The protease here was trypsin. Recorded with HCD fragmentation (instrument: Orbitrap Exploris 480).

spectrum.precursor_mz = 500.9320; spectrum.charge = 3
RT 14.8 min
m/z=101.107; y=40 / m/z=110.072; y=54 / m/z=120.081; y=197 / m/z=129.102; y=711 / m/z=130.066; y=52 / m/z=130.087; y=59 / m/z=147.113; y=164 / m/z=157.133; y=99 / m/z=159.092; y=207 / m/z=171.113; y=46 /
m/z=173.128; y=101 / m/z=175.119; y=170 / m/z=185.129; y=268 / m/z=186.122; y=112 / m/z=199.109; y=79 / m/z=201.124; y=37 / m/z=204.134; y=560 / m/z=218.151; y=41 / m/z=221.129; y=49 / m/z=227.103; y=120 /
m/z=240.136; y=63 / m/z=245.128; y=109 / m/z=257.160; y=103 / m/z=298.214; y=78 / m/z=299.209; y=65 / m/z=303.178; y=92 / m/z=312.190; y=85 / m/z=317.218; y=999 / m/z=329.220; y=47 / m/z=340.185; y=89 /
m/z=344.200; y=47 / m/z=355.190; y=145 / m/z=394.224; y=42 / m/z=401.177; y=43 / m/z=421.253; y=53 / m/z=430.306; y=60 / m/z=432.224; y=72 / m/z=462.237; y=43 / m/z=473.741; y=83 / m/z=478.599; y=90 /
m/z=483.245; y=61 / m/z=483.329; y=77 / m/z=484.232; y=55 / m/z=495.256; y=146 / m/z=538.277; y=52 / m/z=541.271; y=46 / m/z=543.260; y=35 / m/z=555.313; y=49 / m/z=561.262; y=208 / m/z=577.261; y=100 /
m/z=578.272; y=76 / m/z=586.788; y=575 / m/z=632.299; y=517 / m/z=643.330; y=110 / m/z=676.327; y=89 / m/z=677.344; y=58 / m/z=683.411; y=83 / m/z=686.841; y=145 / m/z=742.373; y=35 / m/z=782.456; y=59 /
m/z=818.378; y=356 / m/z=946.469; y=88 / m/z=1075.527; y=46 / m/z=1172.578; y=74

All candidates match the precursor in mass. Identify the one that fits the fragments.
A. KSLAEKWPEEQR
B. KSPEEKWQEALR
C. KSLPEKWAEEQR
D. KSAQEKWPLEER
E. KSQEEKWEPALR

C, i.e. KSLPEKWAEEQR. Looking at matched b and y ions, we get 9 for A, 3 for B, 16 for C, 3 for D and 4 for E.

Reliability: 0.99
Peaks accounted for: 586.788 y9++ | 632.299 y5+ | 818.378 y6+ | 561.262 y4+ | 159.092 imm(W) | 175.119 y1+ | 495.256 precursor-NH3+++ | 686.841 y11++ | 643.330 y10++ | 303.178 y2+ | 340.185 int LPE | 946.469 y7+ | 312.190 b3-NH3+ | 683.411 b6+ | 473.741 y7++ | 199.109 b2-NH3+ | 578.272 y9-NH3++ | 1172.578 y9+ | 432.224 y3+ | 538.277 b5-NH3+ | 555.313 b5+ | 329.220 b3+ | 1075.527 y8+ | 401.177 y6-NH3++ | 101.107 a1+ | 543.260 y4-H2O+